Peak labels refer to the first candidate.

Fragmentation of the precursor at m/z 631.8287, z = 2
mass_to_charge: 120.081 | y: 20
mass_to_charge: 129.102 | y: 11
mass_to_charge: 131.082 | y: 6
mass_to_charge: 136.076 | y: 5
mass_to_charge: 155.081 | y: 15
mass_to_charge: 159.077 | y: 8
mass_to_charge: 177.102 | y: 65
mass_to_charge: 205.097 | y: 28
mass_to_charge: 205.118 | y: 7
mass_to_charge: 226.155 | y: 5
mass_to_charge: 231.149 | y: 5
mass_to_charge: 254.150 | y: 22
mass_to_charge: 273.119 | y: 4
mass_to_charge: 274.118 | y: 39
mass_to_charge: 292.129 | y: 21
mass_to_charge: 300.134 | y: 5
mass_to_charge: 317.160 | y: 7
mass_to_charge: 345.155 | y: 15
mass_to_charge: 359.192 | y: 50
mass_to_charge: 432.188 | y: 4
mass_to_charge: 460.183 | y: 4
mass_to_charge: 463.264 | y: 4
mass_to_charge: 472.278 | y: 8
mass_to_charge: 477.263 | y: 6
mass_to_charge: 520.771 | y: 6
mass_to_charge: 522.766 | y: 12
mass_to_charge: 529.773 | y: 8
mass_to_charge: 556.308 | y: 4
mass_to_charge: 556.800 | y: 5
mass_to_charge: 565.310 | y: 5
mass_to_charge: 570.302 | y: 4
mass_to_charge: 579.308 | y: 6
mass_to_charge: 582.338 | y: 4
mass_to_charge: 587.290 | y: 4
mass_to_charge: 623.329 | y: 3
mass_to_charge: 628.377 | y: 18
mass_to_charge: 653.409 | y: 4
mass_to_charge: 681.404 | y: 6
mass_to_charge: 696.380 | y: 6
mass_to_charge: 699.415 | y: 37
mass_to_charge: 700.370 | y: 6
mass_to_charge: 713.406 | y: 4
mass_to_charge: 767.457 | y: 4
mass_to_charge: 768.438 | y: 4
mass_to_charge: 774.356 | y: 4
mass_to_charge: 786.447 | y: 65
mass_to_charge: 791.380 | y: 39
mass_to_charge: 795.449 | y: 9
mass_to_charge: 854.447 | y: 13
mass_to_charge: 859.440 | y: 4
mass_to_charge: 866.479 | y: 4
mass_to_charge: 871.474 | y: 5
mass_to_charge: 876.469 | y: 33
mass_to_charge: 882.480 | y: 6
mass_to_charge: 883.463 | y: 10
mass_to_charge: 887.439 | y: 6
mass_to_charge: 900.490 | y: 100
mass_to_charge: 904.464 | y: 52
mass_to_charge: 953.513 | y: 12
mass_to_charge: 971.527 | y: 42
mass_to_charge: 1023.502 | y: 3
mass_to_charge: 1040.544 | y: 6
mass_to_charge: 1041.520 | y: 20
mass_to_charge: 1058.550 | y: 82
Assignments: 120.08 is immonium F | 131.08 is int. SA-CO | 155.08 is int. PG | 159.08 is int. SA | 177.10 is a_2 | 205.10 is b_2 | 205.12 is y_2 | 254.15 is int. PGV | 273.12 is int. SAN | 274.12 is b_3-H2O | 292.13 is b_3 | 345.16 is b_4-H2O | 359.19 is y_4 | 460.18 is b_5-NH3 | 472.28 is y_5 | 477.26 is y_10-H2O^2+ | 520.77 is b_11-H2O^2+ | 529.77 is b_11^2+ | 570.30 is b_12-H2O^2+ | 579.31 is b_12^2+ | 628.38 is y_6 | 681.40 is y_7-H2O | 699.42 is y_7 | 768.44 is y_8-H2O | 774.36 is b_8-NH3 | 786.45 is y_8 | 791.38 is b_8 | 876.47 is a_9 | 882.48 is y_9-H2O | 883.46 is y_9-NH3 | 887.44 is b_9-NH3 | 900.49 is y_9 | 904.46 is b_9 | 953.51 is y_10-H2O | 971.53 is y_10 | 1041.52 is b_11-NH3
Best candidate: GFSANSARLPGVS
Confidence in the match: very high
Precursor mass error: +1.1 ppm; Bonds covered: 10 of 12; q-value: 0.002

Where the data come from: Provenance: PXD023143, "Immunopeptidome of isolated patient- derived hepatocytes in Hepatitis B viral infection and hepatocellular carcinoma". The sample was sourced from Homo sapiens. The sample: extract: HLA-I bound peptides (immunoprecipitation). Take into account that no protease digestion was applied to these peptides. Note that the data were acquired on Orbitrap Fusion Lumos with HCD fragmentation.